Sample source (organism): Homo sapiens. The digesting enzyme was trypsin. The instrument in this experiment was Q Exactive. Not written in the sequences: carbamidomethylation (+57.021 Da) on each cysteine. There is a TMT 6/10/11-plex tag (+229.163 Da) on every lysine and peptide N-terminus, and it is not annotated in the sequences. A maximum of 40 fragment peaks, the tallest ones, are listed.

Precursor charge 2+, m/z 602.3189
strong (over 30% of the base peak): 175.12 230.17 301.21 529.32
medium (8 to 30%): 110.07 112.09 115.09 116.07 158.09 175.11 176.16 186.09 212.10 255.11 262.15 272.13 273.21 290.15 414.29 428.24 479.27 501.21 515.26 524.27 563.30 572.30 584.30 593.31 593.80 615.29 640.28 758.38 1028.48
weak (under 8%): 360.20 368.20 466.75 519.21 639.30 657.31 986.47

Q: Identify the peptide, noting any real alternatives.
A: {"ALDGGDRDR": 0.98}

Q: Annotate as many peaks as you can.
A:
- 175.12: y1
- 230.17: cleaved tag
- 529.32: b3
- 301.21: b1
- 758.38: b6
- 158.09: y1-NH3
- 112.09: Imm-R-NH3
- 273.21: a1
- 290.15: y2
- 414.29: b2
- 428.24: y3-H2O
- 515.26: b8 2+
- 593.31: precursor-H2O 2+
- 272.13: y2-H2O
- 593.80: precursor-NH3 2+
- 657.31: y6-H2O

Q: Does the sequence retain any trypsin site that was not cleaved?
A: Uncut after R7; total 1.

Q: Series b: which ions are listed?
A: b1, b2, b3, b6 and b8.

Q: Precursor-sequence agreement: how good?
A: By calculation the m/z is 602.3176, which means an error of +2.2 ppm.